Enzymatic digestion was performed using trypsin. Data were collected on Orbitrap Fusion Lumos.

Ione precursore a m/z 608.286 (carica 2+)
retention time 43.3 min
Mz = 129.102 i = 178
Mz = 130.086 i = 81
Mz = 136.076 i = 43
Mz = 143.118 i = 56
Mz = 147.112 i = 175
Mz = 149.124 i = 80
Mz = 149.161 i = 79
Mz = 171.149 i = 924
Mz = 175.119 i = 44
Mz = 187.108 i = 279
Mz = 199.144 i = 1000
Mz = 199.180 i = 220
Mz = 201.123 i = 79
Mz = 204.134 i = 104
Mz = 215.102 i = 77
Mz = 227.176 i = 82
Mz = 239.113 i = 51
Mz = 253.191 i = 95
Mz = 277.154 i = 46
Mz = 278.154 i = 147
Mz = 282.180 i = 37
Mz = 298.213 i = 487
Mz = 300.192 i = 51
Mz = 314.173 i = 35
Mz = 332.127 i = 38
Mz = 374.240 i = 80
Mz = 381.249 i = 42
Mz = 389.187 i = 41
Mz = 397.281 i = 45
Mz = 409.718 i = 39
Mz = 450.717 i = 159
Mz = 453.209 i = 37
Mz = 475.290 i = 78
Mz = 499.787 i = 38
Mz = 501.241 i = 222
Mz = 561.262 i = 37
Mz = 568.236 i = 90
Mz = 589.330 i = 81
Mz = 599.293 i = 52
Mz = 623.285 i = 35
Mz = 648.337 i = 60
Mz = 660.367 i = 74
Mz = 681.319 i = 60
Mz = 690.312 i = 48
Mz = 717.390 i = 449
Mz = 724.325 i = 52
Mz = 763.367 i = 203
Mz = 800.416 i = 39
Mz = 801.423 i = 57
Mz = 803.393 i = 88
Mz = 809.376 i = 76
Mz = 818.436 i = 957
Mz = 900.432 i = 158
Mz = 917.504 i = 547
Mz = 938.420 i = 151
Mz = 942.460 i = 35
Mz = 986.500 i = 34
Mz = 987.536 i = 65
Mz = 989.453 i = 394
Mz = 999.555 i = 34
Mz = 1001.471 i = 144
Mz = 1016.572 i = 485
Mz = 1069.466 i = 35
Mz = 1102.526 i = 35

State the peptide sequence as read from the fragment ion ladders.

At charge 2+, a precursor m/z of 608.286 gives a neutral mass of 1214.557 Da.

For the y series, read from the C-terminus and start from water plus a proton (19.018):
y1 147.112: +128.094 = K
y2 278.154: +131.042 = M
y? 648.337: +370.183 = a gap, left open
y? 763.367: +115.030 = D
y? 900.432: +137.065 = H
y? 1001.471: +101.039 = T
From the end of the y ladder to the whole peptide (MH+): 214.09 = possibly D + V (order not shown)

b series (read from the N-terminus; start 1.007, a proton):
b2 215.102: +214.095 = possibly D + V (order not shown)
b4 453.209: +238.107 = possibly H + T (order not shown)
b5 568.236: +115.027 = D
b6 681.319: +113.083 = L/I
b7 809.376: +128.057 = Q
b8 938.420: +129.044 = E
b9 1069.466: +131.046 = M
End of the b ladder to MH+ - H2O: 128.09 = K

Together the steps give <gap 214.095>THDLQEMK, with each open stretch written as its mass. I and L are not distinguished.

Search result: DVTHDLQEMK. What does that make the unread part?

214.095: DV, 214.095 by calculation
Peptide mass: 1214.560 Da (calculated).

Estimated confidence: 99%
Fragment assignments:
129.102: y1-H2O
130.086: y1-NH3
147.112: y1
187.108: a2
215.102: b2
278.154: y2
389.187: y3-H2O
450.717: y7++
453.209: b4
501.241: y8++
568.236: b5
648.337: y5
681.319: b6
763.367: y6
809.376: b7
900.432: y7
938.420: b8
1001.471: y8
1069.466: b9